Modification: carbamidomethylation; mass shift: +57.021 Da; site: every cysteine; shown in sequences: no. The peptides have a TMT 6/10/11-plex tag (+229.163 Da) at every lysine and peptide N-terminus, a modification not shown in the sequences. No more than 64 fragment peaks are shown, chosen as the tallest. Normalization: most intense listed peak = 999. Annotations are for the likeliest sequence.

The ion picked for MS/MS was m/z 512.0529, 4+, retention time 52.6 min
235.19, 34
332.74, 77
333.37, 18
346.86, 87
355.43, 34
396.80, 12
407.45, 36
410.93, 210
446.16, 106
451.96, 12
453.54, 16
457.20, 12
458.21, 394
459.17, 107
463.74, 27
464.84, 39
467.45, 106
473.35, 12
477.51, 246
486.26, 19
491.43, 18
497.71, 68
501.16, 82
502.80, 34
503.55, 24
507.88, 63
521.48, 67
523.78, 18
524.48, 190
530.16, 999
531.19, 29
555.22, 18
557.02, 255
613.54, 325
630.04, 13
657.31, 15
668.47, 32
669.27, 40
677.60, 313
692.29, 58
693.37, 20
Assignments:
* 407.45 = y5(2+)
* 464.84 = y6(2+) +D
* 521.48 = y7(2+) +I
* 557.02 = y8(2+) +A
* 613.54 = y9(2+) +L
* 677.60 = y10(2+) +Q
* 530.16 = y12(3+) +PH
* 458.21 = b2 +VE
* 692.29 = b4 +PH
* 346.86 = b4(2+)
* 410.93 = b5(2+) +Q
* 467.45 = b6(2+) +L
* 502.80 = b7(2+) +A
* 446.16 = y10-H2O(3+)
* 459.17 = b2 isotope
* 693.37 = b4 isotope
Putative peptide: VEPHQLAIDRPSPK, probability 0.99
Chemical formula: C86[13C]8H155N23[15N]2O25; Monoisotopic mass: 2044.1835 Da; Error: -0.5 ppm; Explained intensity: 74%; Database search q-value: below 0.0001; From protein: Alpha-tubulin N-acetyltransferase 1 (Atat1, Q8K341); Protein's organism: Mus musculus

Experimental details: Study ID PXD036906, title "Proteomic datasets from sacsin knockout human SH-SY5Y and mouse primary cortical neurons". The biological material was derived from Mus musculus. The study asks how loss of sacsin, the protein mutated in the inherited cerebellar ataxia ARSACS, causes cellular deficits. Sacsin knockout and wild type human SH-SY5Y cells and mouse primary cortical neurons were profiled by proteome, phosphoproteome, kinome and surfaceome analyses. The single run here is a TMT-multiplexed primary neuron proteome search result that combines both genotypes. Digestion enzyme: trypsin. Fragmentation: CID. The fragment scans are low resolution (about ±0.5 m/z).